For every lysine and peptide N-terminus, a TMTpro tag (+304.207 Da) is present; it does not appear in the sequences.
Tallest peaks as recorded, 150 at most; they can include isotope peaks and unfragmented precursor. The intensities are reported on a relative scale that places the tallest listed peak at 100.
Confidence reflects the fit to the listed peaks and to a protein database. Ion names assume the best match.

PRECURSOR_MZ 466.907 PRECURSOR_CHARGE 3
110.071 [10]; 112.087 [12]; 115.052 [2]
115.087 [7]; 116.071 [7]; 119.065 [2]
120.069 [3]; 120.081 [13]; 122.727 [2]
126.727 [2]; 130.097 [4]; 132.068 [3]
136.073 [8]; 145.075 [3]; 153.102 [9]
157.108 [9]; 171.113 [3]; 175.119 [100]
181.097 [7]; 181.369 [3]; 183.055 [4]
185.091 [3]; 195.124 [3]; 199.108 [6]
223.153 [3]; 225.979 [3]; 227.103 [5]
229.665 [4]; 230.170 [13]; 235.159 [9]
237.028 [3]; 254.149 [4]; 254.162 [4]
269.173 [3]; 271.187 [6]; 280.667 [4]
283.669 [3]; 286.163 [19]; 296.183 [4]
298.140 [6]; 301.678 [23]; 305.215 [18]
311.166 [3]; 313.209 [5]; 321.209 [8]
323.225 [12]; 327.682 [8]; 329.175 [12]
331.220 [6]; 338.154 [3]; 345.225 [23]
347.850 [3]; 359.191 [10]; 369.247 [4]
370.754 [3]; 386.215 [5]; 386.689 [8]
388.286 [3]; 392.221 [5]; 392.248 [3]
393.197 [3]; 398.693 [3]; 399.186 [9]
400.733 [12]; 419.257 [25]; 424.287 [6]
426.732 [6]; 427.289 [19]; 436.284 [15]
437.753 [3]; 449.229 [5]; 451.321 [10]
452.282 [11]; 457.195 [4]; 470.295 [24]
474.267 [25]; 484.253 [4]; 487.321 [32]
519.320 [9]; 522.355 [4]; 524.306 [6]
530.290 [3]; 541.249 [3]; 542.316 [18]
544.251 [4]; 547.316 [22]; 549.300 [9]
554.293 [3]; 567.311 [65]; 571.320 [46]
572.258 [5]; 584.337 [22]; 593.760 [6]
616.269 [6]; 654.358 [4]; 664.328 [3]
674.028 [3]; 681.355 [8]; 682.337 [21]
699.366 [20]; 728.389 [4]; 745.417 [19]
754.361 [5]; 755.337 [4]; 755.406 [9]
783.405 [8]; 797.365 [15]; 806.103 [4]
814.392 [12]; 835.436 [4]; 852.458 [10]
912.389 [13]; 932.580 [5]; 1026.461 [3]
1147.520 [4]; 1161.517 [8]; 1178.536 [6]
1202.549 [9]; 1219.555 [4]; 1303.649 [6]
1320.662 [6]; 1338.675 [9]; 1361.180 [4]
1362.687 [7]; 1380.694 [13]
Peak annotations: 175.119 = y1 +R; 331.220 = y2 +R; 487.321 = y3 +R; 301.678 = y4(2+) +D; 359.191 = y5(2+) +D; 452.282 = b1 +F; 567.311 = b2 +D; 682.337 = b3 +D; 797.365 = b4 +D; 912.389 = b5 +D; 157.108 = y1-H2O; 313.209 = y2-H2O; 470.295 = y3-NH3; 584.337 = y4-H2O; 699.366 = y5-H2O; 814.392 = y6-H2O; 549.300 = b2-H2O; 664.328 = b3-H2O; 424.287 = a1; 112.087 = immonium R-NH3; 120.081 = immonium F; 305.215 = intact tag
Proposed peptide: FDDDDRRR
Chance of being right: 99%
PTMs: only the fixed ones
Chemical formula: C51[13C]7H92N18[15N]2O20
Calculated mass: 1397.6972 Da
Intensity explained: 38%
Cleavages seen: 7 of 7
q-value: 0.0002
Protein match: Lupus La protein homolog (Ssb, P32067)
Position in protein: 379-386
Order not shown by the fragments: none

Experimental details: Species of origin: Mus musculus. The sample: strain: C57BL/6J; genotype: wild type; mixed in run: ages 6, 15, 24 and 30 months. Peptides were produced with trypsin as the protease. Data acquired on Orbitrap Fusion Lumos.